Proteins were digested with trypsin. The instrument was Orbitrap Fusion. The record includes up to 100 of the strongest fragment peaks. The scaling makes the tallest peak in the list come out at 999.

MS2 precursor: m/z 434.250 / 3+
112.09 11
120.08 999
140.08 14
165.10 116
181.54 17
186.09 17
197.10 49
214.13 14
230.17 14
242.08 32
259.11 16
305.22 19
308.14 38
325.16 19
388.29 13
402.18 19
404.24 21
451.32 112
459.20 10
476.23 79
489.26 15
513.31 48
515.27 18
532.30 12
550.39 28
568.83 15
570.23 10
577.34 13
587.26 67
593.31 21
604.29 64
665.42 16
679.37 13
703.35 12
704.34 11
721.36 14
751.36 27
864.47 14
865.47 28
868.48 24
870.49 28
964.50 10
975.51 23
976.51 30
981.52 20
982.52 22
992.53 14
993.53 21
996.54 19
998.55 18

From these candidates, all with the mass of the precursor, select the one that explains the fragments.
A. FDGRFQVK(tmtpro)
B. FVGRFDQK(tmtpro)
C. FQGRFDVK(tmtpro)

Selected: C, FQGRFDVK(tmtpro). Tally of matched b and y ions: 5 for A, 2 for B and 7 for C.

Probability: 99%
Interpreted peaks:
mz,ion
112.09,imm R-NH3
120.08,imm F
214.13,internal-GR
259.11,b2-NH3
305.22,cleaved tag
451.32,y1
476.23,internal-GRFD
489.26,b4
513.31,y6++
550.39,y2
568.83,y7-NH3++
577.34,y7++
665.42,y3
751.36,b6